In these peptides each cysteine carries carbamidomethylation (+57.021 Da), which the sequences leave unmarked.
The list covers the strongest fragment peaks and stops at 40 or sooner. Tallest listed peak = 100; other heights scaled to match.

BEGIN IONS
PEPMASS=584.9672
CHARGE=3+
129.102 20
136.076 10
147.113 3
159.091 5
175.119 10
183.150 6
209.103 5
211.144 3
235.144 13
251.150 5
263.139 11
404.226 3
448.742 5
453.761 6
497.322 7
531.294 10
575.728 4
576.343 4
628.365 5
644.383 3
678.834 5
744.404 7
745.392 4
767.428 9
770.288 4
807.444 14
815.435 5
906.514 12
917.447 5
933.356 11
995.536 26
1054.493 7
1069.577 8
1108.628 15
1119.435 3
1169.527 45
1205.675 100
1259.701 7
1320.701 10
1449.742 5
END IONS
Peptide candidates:
- HAEEKIETANVEINR | 90%
Monoisotopic mass: 1751.8802 Da
Explained intensity: 8%
Bond coverage: 5 of 14
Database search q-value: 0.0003
Neutral mass: 1751.880 Da
Residues whose order the peaks leave open: H1-A2, E3-T8, N10-V11, E12-N14
Assigned peaks:
* 175.119 = y1
* 209.103 = b2
* 531.294 = y4
* 744.404 = y6
* 815.435 = y7

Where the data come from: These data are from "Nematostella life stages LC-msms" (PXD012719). The sample was obtained from Nematostella vectensis. Digestion of the proteins employed trypsin. Instrument | Q Exactive. Charge deconvolution was applied to those fragments whose charge was readable.